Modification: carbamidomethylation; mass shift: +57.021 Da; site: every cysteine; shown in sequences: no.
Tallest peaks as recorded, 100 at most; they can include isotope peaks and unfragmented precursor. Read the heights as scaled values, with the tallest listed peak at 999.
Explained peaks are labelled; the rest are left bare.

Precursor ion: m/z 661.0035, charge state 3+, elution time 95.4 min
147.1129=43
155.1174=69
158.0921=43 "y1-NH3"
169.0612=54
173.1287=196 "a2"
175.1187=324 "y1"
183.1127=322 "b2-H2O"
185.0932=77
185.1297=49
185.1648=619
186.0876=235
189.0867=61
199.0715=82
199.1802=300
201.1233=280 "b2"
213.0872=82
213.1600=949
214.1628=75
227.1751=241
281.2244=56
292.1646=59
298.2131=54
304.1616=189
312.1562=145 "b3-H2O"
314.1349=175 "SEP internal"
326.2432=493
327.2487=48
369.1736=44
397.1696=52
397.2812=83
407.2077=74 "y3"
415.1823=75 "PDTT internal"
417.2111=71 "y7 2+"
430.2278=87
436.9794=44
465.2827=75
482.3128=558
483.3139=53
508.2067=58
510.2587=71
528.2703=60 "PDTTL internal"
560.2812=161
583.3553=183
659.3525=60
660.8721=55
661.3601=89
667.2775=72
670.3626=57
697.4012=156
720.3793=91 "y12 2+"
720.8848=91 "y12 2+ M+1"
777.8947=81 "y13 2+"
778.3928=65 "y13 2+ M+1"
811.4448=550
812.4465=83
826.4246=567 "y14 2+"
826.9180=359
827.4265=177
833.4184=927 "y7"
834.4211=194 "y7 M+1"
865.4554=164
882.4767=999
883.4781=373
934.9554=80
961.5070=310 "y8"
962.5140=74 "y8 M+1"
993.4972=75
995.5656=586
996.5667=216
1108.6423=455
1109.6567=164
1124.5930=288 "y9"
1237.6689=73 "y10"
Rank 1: LSEPDTTLYKPSLETMR
ID confidence: high
Modifications: none; Chemical formula: C86H141N21O30S; Theoretical neutral mass: 1979.9874 Da; Precursor mass error: +0.6 ppm
Probable co-eluting peptide: LVIIANNTPPLR/2 at m/z 660.90, with 213.1600 is b2 | 326.2432 is b3 | 583.3553 is y5 | 697.4012 is y6 | 811.4448 is y7 | 882.4767 is y8 | 995.5656 is y9 | 1108.6423 is y10

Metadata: The analysed material came from Caenorhabditis elegans. Conditions of this sample: material: whole animals, neuronal proteins labelled by TurboID; genotype: pan-neuronal pkc-1(A160E) gain of function; pan-neuronal TurboID; time: young adult; extract: streptavidin-enriched proteins, total peptides. Digested with trypsin. Peptides were fragmented with HCD and the spectra were recorded on Q Exactive HF.